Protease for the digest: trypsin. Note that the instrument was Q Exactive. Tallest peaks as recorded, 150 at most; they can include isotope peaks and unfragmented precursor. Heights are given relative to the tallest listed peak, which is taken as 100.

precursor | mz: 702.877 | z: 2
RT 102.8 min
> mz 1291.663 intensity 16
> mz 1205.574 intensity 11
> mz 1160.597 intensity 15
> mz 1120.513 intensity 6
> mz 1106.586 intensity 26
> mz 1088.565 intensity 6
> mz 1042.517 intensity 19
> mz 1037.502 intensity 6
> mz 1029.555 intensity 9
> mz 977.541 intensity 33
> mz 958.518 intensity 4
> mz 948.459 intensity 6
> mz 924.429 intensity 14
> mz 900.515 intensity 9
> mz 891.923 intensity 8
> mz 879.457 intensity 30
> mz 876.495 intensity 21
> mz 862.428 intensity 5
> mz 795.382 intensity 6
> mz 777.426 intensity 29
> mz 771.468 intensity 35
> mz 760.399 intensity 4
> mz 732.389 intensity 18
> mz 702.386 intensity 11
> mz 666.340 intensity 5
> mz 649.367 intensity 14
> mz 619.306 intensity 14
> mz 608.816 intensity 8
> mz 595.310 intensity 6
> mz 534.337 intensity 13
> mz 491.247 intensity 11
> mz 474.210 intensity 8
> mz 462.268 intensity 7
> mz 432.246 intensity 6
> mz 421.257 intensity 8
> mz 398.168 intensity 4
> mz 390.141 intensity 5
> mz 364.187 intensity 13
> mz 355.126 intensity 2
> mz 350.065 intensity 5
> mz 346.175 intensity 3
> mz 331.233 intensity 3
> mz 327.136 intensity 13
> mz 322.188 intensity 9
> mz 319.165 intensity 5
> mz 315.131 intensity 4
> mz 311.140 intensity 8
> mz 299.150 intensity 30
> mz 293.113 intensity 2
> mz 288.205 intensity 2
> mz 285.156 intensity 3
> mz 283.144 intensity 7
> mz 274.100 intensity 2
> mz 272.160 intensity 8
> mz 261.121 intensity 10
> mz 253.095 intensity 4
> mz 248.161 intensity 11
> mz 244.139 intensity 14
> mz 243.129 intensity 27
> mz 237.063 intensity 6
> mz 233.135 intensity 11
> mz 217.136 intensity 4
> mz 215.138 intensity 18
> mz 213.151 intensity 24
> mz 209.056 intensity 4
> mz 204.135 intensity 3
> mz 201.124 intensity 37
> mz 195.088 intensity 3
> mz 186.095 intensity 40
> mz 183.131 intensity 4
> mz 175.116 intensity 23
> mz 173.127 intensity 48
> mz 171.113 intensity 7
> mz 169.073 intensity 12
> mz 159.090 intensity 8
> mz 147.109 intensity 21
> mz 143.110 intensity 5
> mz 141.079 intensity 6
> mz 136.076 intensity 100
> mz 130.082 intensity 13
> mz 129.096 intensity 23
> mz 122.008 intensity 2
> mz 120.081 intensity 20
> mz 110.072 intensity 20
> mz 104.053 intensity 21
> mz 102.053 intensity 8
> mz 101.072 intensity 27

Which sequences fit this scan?
IGQETVQDIVFR
P(correct): 99%

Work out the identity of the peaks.
101.072	imm Q
102.053	imm E
120.081	imm F
171.113	b(2)
315.131	int. GQE
322.188	y(2)
421.257	y(3)
534.337	y(4)
608.816	y(10)-H2O²⁺
649.367	y(5)
760.399	y(6)-NH3
777.426	y(6)
876.495	y(7)
977.541	y(8)
1088.565	y(9)-H2O
1106.586	y(9)
1291.663	y(11)
Probable co-eluting peptide: SLYYFIQQDTK (2+, m/z 703.35): b(2) 201.124, y(2) 248.161, b(3) 364.187, y(4) 491.247, y(5) 619.306, y(6) 732.389, y(7) 879.457, y(8) 1042.517